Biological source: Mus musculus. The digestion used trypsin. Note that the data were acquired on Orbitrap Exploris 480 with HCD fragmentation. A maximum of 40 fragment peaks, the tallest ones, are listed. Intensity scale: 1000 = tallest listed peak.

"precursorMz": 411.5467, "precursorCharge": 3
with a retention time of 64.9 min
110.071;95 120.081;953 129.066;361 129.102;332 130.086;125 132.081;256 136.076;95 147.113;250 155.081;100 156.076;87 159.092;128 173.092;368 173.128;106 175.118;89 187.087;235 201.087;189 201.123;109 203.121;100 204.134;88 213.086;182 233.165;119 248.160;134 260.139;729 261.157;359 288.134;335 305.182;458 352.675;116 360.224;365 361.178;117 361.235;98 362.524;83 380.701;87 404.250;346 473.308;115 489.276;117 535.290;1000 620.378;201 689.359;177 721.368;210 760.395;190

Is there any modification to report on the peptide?
No.

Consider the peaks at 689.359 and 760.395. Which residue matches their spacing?
Taking the difference yields 71.036, in agreement with alanine (A), residue mass 71.037.

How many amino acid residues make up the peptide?
Residue count: 11.

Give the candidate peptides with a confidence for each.
#1 FPDLAAEKEGR - firm, 99%

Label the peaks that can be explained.
120.081 Imm-F; 175.118 y(1); 361.178 y(3); 362.524 y(10)³⁺; 380.701 y(7)²⁺; 489.276 y(4); 689.359 y(6); 760.395 y(7)
Likely interfering peptide: AEFIVGGK [z=2] - 147.113 y(1); 201.087 b(2); 204.134 y(2); 261.157 y(3); 360.224 y(4); 473.308 y(5); 620.378 y(6)